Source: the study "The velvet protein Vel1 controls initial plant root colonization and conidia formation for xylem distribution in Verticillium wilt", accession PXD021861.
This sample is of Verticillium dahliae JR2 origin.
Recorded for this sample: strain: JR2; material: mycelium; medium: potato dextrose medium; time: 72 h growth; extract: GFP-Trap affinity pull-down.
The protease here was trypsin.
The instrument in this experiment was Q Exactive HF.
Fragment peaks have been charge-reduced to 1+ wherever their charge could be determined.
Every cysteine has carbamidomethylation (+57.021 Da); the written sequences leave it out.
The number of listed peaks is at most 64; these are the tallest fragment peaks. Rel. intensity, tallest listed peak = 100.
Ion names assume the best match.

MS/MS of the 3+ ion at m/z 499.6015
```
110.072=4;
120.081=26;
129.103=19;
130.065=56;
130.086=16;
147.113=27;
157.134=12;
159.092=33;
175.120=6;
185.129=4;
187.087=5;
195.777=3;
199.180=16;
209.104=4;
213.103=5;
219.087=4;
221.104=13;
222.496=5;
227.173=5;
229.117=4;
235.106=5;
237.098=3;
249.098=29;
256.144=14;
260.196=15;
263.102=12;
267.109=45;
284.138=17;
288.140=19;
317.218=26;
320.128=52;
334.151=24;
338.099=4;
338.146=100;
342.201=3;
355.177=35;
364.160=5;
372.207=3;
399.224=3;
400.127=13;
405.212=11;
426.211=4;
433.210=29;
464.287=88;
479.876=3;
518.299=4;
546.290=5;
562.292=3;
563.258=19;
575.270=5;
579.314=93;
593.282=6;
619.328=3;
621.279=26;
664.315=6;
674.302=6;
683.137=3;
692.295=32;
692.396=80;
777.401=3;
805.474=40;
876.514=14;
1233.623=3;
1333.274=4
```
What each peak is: y_1 (147.113), y_2 (260.196), y_3 (317.218), y_4 (464.287), y_5 (579.314), y_6 (692.396), y_7 (805.474), y_8 (876.514), b_2 (267.109), b_3 (338.146), b_5 (621.279), y_1-H2O (129.103), y_1-NH3 (130.086), y_5-NH3 (562.292), b_2-H2O (249.098), b_6-H2O (674.302), a_5 (593.282), internal AL-CO (157.134), internal AL (185.129), internal LL-CO (199.180), internal HA (209.104), internal LL (227.173), internal LD (229.117), internal DF-CO (235.106), internal PW-CO (256.144), internal DF (263.102), internal PW (284.138), internal LLD (342.201), internal APW (355.177), internal APWA (426.211), internal LDFG (433.210), Imm-H (110.072), Imm-F (120.081), Imm-W (159.092)
Top hit: EHAPWALLDFGIK
Estimated confidence: 99%
Next best: -
Chemical formula: C72H105N17O18
Calculated monoisotopic mass: 1495.7823 Da
Precursor error: +0.2 ppm
Explained intensity: 73%
Observed mass: 1495.783 Da
Order not shown by the fragments: E1-H2, P4-W5